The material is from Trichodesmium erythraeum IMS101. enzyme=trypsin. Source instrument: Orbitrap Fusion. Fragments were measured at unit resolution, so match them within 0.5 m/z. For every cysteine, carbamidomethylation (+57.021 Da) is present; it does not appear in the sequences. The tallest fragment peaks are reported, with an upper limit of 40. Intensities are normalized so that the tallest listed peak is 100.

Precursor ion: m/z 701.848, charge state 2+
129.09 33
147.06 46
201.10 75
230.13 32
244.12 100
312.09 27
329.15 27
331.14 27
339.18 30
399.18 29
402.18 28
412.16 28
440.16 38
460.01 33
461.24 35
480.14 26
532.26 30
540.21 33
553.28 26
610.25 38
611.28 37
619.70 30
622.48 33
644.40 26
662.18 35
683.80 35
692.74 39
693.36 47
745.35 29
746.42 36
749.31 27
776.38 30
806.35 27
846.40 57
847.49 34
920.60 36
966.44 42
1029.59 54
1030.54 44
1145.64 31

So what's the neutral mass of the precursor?
It comes to 1401.681 Da, via (m/z − 1.00728) × 2.

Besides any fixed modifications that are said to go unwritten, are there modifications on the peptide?
Modifications to report: none.

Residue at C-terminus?
It is lysine (K).

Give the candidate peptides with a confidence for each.
* QEAEVAIEMSAPK - secure, 99%

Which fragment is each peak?
129.09 = y1-H2O | 147.06 = y1 | 230.13 = a2 | 244.12 = y2 | 312.09 = b3-NH3 | 329.15 = b3 | 402.18 = y4 | 440.16 = b4-H2O | 540.21 = b5-NH3 | 610.25 = b6-H2O | 662.18 = y6 | 692.74 = precursor-H2O++ | 846.40 = y8 | 847.49 = y8 isotope | 1145.64 = y11

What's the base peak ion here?
Assignment for m/z 244.12: y2, i.e. the last 2 residues (PK), charge 1+.

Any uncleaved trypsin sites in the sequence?
Missed cleavages: none.

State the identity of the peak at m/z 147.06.
The ion y1 accounts for m/z 147.06: the last residue (K), charge 1+.